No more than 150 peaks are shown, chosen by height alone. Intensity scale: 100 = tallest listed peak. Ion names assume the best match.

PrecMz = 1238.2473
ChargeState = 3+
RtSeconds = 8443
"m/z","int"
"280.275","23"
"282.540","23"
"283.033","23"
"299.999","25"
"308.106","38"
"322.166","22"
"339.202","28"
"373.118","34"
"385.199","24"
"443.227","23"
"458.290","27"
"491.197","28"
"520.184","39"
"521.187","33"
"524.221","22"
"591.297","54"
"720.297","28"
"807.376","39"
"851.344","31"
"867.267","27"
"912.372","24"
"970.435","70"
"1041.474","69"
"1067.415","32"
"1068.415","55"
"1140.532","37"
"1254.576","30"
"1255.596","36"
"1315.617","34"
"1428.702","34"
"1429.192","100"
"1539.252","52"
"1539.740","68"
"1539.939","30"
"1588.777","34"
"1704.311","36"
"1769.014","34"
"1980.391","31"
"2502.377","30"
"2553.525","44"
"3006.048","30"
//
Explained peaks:
591.297: y_5
807.376: y_7 +TD
970.435: y_8 +Y
1041.474: y_9 +A
1140.532: y_10 +V
1254.576: y_11 +N
1428.702: y_26²⁺
308.106: b_2 +FC[+57.0215]
520.184: b_4-H2O
1429.192: y_26²⁺+i
What it could be:
1. FC[+57.0215]ETVGYPC[+57.0215]LVRPSYVLSGAAMNVAYTDSDLEK	high, 90%
Protein: Multifunctional protein CAD (CAD, A0A671UBA5) | Observed mass: 3711.720 Da | Residues whose order the peaks leave open: F1-C2, E3-Y7, P8-M22, T27-D28, S29-K33

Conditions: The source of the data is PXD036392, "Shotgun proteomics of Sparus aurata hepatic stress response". The sample is from Sparus aurata. Sample details: material: liver; trial: net handling; time: 45 days. Protease: trypsin. What were the spectra measured on? Q Exactive.